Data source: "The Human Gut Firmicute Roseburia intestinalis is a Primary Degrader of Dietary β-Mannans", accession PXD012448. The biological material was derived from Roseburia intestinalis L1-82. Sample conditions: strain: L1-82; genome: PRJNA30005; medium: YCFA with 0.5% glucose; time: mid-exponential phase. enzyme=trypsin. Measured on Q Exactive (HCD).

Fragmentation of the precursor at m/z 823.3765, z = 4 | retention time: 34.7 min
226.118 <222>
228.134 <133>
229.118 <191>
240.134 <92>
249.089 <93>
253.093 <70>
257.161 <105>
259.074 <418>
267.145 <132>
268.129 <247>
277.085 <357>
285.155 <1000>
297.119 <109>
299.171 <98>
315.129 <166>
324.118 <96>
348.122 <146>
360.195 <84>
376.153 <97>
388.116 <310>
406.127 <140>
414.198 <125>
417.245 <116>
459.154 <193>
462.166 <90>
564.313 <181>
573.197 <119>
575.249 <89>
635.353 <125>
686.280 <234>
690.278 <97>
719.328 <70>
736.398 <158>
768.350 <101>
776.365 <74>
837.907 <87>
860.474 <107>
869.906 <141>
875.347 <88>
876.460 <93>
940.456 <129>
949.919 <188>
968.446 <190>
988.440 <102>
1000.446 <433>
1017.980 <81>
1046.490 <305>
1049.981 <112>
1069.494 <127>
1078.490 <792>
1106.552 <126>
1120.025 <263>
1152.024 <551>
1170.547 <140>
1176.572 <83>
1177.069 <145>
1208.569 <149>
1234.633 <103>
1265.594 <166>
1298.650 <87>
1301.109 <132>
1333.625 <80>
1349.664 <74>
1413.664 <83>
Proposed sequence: NAVEM[Oxidation]EANLFGVTC[Carbamidomethyl]STHDKTEGM[Oxidation]TAFLER
Conf.: confident
PTMs: oxidation on M5, carbamidomethylation on C14 and oxidation on M23
Error: +2.4 ppm
Explained intensity: 87%
Bond coverage: 20 of 28
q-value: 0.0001
Source protein: short-chain-enoyl-CoA hydratase (crt, C7G753)
Protein positions: 231-259
Protein's organism: Roseburia intestinalis
Measured neutral mass: 3289.477 Da
Order not fixed by the main ion series: N1-V3, M5-E6, S15-H17, G22-M23, L27-R29
Identified fragments: y3 = 417.25, y4 = 564.31, y5 = 635.35, y6 = 736.40, y8 = 940.46, y9 = 1069.49, y10 = 1170.55, y11 = 1298.65, y12 = 1413.66, y15++ = 869.91, y16++ = 949.92, y17++ = 1000.45, y18++ = 1049.98, y19++ = 1078.49, y19+++ = 719.33, y20++ = 1152.02, y20+++ = 768.35, y21++ = 1208.57, y22++ = 1265.59, y23++ = 1301.11, b3 = 285.16, b4 = 414.20, b6 = 690.28, b8 = 875.35, b9 = 988.44, y6-NH3++ = 360.20, y8-CH4SO = 876.46, y10-CH4SO = 1106.55, y12-CH4SO = 1349.66, y15-CH4SO++ = 837.91, y17-CH4SO++ = 968.45, y18-CH4SO++ = 1017.98, y19-CH4SO++ = 1046.49, y20-CH4SO++ = 1120.03, y21-CH4SO++ = 1176.57, b3-H2O = 267.15, b3-NH3 = 268.13, a3 = 257.16, int(NL) = 228.13, int(VE) = 229.12, int(M[Oxidation]T) = 249.09, int(HD) = 253.09, int(EM[Oxidation]-H2O) = 259.07, int(EM[Oxidation]) = 277.09, int(EAN-H2O) = 297.12, int(ANL) = 299.17, int(EAN) = 315.13, int(M[Oxidation]EA) = 348.12, int(VEM[Oxidation]) = 376.15, int(EM[Oxidation]E-H2O) = 388.12, int(EM[Oxidation]E) = 406.13, int(M[Oxidation]EAN) = 462.17, y21-CH4SO++ isotope = 1177.07